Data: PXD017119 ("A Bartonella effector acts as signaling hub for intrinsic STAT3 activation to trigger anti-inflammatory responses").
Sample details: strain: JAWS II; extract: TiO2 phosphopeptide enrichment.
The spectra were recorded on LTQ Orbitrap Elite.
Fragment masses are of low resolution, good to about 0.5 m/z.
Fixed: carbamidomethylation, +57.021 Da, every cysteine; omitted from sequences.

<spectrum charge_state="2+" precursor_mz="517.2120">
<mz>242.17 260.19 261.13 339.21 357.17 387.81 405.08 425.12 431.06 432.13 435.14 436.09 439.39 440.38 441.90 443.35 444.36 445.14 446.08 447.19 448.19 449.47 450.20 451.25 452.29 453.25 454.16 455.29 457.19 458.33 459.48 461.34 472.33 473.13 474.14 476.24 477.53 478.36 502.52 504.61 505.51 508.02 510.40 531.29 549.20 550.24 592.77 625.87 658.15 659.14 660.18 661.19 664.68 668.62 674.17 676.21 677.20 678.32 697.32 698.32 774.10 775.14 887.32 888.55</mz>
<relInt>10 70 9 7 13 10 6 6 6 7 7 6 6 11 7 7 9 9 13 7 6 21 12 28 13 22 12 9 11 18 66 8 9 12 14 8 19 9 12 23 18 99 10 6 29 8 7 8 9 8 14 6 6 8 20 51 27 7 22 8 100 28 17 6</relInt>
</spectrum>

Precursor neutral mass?
1032.409 Da = 2 × (m/z − 1.00728).

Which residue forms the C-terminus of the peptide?
Lysine, written K.

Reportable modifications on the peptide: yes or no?
Affirmative: phosphorylation on S5.

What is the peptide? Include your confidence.
CVPES(ph)PHK [95%]

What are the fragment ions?
774.10 [y(6)], 508.02 [precursor-H2O^2], 260.19 [b(2)], 676.21 [y(6)-H3PO4], 775.14 [y(6)+i], 887.32 [b(7)], 357.17 [b(3)], 450.20 [y(4)-H3PO4], 387.81 [y(6)^2], 242.17 [b(2)-H2O], 531.29 [y(4)-NH3]